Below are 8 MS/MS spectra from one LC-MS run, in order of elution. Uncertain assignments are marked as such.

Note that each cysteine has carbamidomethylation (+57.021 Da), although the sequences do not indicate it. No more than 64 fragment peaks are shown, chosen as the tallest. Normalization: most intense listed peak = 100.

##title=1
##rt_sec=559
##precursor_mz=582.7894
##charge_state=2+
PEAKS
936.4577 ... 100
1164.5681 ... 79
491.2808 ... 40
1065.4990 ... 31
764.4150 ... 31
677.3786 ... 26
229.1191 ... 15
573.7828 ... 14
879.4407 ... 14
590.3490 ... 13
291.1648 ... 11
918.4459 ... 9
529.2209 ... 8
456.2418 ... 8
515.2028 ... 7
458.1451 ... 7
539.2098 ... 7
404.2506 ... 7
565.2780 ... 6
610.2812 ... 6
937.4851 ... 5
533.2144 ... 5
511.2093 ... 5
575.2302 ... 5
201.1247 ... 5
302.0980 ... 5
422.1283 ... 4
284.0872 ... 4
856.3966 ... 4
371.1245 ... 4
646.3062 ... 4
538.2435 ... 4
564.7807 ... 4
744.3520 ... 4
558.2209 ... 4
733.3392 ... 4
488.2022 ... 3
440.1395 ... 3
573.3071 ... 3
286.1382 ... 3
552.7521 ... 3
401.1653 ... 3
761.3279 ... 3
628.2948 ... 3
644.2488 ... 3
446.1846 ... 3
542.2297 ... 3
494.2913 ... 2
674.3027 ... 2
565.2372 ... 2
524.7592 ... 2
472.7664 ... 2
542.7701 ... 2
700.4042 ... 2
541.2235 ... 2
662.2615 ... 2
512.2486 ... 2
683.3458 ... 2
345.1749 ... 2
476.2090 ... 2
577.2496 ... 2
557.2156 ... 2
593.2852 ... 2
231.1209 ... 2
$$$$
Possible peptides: no peptide assigned
Some peaks fit a peptide that may have been co-isolated: VEGNSSVSISGK/2 at m/z 582.30, with b2 (229.12); b3 (286.14); y3 (291.16); y4 (404.25); y5 (491.28); y6 (590.35); y7 (677.38); y8 (764.42)

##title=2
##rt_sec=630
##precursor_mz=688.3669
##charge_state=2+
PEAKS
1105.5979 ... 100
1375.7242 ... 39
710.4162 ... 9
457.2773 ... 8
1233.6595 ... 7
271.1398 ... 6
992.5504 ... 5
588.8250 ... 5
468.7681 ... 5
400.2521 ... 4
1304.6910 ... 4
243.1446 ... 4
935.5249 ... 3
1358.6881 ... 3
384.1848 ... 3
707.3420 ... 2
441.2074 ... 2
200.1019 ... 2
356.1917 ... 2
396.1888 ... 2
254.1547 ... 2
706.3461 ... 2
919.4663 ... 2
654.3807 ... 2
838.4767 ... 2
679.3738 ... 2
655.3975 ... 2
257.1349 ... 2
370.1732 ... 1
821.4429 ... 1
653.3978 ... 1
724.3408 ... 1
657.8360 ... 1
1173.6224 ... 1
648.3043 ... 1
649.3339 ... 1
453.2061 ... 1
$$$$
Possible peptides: not identified

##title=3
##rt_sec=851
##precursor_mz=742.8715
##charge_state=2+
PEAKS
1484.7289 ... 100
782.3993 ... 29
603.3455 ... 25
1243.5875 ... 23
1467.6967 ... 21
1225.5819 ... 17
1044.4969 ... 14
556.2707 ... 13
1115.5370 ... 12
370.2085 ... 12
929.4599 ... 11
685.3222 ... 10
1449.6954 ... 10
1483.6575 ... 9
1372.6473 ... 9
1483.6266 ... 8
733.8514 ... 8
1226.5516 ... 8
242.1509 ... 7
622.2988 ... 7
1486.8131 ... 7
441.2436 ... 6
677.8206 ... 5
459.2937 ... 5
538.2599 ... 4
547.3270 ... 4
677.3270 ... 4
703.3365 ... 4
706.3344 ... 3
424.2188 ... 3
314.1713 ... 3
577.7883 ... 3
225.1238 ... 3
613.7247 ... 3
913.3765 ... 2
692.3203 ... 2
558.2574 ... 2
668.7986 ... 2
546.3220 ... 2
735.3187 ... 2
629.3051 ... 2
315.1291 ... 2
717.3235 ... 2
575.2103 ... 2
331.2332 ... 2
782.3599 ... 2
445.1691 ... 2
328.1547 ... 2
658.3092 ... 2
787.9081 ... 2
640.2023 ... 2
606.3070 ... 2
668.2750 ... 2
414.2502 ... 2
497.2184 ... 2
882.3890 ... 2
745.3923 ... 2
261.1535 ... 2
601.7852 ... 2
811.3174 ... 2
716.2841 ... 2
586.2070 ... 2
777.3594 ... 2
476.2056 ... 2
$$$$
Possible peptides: no peptide assigned

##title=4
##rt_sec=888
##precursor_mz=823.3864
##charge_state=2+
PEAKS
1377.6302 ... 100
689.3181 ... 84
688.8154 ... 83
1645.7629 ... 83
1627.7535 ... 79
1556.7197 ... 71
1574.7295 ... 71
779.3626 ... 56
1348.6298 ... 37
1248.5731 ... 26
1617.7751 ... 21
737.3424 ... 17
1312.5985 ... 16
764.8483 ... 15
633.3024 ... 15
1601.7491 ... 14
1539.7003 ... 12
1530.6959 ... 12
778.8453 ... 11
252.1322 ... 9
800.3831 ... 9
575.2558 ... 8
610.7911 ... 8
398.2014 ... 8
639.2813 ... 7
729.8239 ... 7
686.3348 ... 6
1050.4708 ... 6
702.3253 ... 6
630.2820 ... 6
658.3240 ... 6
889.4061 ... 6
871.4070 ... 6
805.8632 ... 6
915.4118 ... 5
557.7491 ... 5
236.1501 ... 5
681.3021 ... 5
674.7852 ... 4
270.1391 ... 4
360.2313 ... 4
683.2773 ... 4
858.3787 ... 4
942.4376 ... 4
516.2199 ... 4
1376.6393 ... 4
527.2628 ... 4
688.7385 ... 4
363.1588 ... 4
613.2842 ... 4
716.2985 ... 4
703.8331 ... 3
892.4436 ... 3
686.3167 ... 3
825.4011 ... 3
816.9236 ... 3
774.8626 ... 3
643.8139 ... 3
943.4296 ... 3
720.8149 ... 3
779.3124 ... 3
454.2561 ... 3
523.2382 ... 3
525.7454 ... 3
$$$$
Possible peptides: unidentified

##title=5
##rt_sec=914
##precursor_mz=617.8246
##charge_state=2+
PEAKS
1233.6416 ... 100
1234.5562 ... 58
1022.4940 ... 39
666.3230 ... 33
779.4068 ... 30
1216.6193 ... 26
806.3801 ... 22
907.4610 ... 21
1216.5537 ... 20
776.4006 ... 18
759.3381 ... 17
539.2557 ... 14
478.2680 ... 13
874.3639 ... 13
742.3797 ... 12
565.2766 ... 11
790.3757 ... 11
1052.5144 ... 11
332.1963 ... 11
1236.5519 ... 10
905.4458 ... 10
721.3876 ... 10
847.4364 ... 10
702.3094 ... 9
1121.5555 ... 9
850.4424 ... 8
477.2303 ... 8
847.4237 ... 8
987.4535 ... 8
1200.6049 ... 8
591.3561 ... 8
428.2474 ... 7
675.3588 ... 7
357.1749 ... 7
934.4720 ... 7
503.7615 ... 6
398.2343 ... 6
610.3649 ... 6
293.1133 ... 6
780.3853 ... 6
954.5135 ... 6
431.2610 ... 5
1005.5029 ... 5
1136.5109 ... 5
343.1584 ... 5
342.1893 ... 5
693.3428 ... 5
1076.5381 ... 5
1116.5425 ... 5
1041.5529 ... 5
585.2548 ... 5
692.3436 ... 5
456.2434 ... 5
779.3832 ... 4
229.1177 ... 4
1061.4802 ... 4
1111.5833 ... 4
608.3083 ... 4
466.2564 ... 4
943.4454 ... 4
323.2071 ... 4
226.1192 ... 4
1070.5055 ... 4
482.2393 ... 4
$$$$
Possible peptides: unidentified

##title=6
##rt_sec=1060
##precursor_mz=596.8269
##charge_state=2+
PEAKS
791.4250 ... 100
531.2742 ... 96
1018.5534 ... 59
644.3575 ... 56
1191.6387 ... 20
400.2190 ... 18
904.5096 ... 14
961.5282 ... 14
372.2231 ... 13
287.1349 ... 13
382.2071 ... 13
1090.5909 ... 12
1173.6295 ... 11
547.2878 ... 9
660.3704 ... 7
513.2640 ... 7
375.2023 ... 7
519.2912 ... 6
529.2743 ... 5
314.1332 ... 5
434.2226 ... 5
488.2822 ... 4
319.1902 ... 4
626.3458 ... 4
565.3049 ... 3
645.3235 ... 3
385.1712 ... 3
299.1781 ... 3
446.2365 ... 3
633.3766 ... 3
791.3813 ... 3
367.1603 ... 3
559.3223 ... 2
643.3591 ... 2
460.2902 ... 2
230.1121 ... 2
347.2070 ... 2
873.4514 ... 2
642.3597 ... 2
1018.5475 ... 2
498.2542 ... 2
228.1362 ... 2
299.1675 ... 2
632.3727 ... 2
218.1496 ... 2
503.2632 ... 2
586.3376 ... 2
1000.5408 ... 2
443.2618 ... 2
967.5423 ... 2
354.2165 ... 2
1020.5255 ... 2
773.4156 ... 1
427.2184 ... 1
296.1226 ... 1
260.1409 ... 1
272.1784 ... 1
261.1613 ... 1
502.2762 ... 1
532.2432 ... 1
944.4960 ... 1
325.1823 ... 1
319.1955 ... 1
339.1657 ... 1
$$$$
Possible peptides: no confident match
Some peaks fit a peptide that may have been co-isolated: TAGGLFLPDTAK/2 at m/z 595.82, with y2 (218.15); b3 (230.11); b4 (287.13); y3 (319.20); b5 (400.22); y4 (434.22); y5 (531.27); b6 (547.29); y6 (644.36); b7 (660.37); y7 (791.43); y8 (904.51); y10 (1018.55)

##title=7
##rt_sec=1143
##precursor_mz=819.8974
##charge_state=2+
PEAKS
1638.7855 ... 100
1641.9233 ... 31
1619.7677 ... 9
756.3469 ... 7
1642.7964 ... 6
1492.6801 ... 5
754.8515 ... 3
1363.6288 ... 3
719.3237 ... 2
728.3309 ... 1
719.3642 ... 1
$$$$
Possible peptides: unknown

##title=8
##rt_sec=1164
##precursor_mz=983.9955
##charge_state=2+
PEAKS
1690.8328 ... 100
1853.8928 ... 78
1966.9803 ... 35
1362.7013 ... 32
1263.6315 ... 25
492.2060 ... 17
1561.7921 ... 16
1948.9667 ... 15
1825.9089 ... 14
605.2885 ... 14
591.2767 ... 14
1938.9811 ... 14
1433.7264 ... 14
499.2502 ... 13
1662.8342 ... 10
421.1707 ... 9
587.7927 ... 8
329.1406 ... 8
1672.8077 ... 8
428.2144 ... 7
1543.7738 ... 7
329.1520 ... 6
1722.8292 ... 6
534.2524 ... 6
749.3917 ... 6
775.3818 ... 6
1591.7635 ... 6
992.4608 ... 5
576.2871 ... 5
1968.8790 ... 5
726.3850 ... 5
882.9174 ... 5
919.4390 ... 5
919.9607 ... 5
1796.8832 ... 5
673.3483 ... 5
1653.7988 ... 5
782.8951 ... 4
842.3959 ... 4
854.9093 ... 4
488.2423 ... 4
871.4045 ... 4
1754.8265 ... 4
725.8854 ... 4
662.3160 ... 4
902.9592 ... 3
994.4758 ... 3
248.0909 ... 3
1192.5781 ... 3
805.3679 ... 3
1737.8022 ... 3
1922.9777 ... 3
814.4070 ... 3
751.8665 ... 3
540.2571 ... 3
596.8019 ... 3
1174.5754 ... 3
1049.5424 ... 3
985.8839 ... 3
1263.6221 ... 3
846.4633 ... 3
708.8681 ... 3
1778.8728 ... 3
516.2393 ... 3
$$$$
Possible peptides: unknown

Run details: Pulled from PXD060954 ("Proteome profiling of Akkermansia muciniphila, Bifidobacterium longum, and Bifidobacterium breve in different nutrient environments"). The origin of the sample is Akkermansia muciniphila ATCC BAA-835. The study asks how glycans shape growth and protein expression of Akkermansia muciniphila, Bifidobacterium breve and Bifidobacterium longum in monoculture and pairwise co-culture. Cultures were grown anaerobically for 24 h in BHI base medium alone or with glucose + N-acetylglucosamine, mucin or arabinoxylan, with three biological replicates each, and analysed by label-free proteomics. Sample details: strain: ATCC BAA-835; treatment: monoculture; medium: BHI base medium; material: cell pellet; time: 24 h. Proteins were subjected to digestion with trypsin. Recorded on timsTOF Pro.